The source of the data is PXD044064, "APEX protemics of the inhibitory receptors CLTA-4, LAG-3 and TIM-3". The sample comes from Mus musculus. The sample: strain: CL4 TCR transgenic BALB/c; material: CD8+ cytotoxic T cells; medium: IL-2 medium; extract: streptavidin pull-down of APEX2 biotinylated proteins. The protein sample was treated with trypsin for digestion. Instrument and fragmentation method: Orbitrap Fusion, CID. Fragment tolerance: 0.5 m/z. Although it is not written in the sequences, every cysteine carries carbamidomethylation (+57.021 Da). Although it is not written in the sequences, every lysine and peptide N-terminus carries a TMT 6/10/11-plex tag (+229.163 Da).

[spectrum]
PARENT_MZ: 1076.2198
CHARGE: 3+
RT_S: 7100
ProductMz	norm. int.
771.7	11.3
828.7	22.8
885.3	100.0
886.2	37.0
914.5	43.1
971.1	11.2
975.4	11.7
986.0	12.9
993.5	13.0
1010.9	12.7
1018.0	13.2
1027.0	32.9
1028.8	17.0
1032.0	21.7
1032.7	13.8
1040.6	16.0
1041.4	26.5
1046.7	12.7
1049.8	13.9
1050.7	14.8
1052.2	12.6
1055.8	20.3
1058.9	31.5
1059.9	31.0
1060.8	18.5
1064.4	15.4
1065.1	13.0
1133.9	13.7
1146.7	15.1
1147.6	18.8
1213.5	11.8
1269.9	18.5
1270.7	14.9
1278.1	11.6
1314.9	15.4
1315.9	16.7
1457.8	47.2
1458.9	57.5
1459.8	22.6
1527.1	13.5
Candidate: ADHQPLTEASYVNLPTIALCN[Deamidated]TDSPLR - unlikely; ADHQ[Deamidated]PLTEASYVNLPTIALCNTDSPLR - unlikely; ADHQPLTEASYVN[Deamidated]LPTIALCNTDSPLR - unlikely; ADHQPLTEASYVNLPTIALCNTDSPLR picked at isotope +1 - unlikely
Neutral mass: 3225.638 Da
Ions assigned (best match):
ion	m/z
b14^2	885.3
y13	1458.9
b13^2	828.7
y13 13C	1459.8
y10	1147.6
b17^2	1040.6
b26^2	1527.1
y18^2	1018.0
b12^2	771.7